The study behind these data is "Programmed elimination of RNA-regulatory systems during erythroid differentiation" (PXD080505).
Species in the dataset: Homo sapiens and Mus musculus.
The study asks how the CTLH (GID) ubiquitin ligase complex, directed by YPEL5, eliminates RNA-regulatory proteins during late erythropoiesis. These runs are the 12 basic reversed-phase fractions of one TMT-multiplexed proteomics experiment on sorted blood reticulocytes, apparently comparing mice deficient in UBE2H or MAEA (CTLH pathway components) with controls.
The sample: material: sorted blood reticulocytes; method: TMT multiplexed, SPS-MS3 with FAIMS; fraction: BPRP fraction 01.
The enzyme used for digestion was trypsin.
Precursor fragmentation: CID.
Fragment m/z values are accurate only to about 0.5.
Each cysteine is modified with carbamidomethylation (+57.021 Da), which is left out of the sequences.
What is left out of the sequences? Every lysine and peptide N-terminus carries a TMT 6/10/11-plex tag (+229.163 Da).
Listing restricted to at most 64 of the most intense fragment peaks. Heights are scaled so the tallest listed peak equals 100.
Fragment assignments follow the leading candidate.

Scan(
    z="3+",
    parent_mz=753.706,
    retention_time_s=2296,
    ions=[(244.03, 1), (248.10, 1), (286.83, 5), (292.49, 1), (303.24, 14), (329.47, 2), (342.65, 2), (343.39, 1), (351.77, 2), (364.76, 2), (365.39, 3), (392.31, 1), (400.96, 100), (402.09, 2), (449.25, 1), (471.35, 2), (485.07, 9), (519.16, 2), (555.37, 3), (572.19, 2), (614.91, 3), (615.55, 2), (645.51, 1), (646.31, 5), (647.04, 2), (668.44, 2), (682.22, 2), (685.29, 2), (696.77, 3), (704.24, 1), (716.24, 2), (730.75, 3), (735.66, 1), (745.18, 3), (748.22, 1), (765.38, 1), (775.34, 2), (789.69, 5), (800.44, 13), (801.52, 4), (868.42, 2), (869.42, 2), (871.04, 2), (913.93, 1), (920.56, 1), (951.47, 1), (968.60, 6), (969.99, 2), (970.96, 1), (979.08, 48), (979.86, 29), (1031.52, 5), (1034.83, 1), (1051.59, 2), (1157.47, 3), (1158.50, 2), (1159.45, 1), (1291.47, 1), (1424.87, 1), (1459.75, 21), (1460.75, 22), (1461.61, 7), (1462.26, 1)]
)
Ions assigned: 303.24 is y2, 519.16 is y4, 868.42 is y6, 1031.52 is y7, 646.31 is y9 2+, 1459.75 is y11, 286.83 is b3 2+, 800.44 is b5, 400.96 is b5 2+, 968.60 is b7, 485.07 is b7 2+, 614.91 is b9 2+, 789.69 is b11 2+, 979.08 is b14 2+, 555.37 is b3-NH3, 969.99 is b14-H2O 2+, 801.52 is b5 isotope, 1460.75 is y11 isotope
First choice: REGIDPAPYYWYTDQR (99%)
Mods: only the fixed ones | Formula: C101[13C]4H148N25[15N]O30 | Monoisotopic mass: 2258.0959 Da | Protein: Asparagine--tRNA ligase, cytoplasmic (Nars1, Q8BP47) | Organism: Mus musculus | Observed mass: 2258.096 Da